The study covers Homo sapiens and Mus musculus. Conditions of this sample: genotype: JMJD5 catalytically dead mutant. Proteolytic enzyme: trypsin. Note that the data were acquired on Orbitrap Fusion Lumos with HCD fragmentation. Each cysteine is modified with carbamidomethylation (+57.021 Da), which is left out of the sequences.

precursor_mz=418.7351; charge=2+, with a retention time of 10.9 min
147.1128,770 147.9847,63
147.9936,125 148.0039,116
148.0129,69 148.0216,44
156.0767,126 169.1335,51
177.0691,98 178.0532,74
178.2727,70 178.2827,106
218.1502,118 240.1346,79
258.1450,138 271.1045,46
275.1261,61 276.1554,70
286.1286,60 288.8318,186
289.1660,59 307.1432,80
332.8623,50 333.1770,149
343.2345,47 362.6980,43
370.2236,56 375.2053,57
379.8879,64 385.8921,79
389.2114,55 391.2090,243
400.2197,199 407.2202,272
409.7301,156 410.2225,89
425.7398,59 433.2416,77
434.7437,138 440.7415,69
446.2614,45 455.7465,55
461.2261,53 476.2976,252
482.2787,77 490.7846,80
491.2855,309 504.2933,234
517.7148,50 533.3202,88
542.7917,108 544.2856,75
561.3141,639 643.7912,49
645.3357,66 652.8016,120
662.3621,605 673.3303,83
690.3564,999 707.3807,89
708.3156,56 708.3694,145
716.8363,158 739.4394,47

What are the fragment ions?
147.1128 [y1]; 276.1554 [y2]; 333.1770 [y3]; 446.2614 [y4]; 391.2090 [b3]; 504.2933 [b4]; 561.3141 [b5]; 690.3564 [b6]; 258.1450 [y2-H2O]; 544.2856 [b5-NH3]; 673.3303 [b6-NH3]; 476.2976 [a4]; 533.3202 [a5]; 662.3621 [a6]; 409.7301 [precursor-H2O(2+)]; 410.2225 [precursor-NH3(2+)]

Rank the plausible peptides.
1. RAYIGEK | 85%
2. something unlisted | 15%

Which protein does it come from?
RB-associated KRAB zinc finger protein (RBAK, Q9NYW8, Homo sapiens), residues 225 to 231.

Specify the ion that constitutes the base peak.
Peak m/z 690.3564 -> b6: the first 6 residues (RAYIGE), charge 1+.

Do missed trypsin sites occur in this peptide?
1 missed: after R1.

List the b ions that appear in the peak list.
b3, b4, b5 and b6.